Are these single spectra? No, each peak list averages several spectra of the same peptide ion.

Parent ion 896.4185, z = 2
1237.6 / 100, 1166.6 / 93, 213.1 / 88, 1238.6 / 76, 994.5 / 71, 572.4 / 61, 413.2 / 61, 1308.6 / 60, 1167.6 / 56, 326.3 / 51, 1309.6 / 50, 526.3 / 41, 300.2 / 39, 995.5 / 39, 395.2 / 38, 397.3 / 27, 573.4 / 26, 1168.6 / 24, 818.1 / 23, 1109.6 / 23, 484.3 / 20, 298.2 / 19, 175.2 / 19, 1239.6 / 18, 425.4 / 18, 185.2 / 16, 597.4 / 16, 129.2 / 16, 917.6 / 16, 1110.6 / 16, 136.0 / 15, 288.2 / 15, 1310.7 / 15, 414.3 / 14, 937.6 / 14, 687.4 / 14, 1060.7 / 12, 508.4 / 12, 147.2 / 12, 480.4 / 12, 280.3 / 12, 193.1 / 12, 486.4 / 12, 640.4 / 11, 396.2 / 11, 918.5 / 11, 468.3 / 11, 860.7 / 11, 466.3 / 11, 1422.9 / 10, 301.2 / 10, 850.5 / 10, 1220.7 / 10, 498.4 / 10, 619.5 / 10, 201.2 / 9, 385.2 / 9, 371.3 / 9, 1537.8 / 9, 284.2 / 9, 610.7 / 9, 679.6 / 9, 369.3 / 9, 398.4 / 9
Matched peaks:
y1 +R 175.2
y2 +L 288.2
y3 +H 425.4
y4 +F 572.4
y5 +D 687.4
y6 +Y 850.5
y7 +S 937.6
y8 +G 994.5
y9 +D 1109.6
y10 +G 1166.6
y11 +A 1237.6
y11²⁺ 619.5
y12 +A 1308.6
b4 371.3
b5 +L 484.3
b13 1220.7
b5-H2O 466.3
imm(Y) 136.0
y4 13C 573.4
y8 13C 995.5
y9 13C 1110.6
y10 13C 1167.6
y11 13C 1238.6
y12 13C 1309.6
Top candidate: ASPDLAAGDGSYDFHLR - 0.99
Share of listed intensity explained: 52%
Stretches of unproven order: A1-D4

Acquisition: Origin (species): Zea mays. Tandem mass spectra were obtained by HCD. Low-resolution MS/MS; allow 0.5 m/z on fragment masses.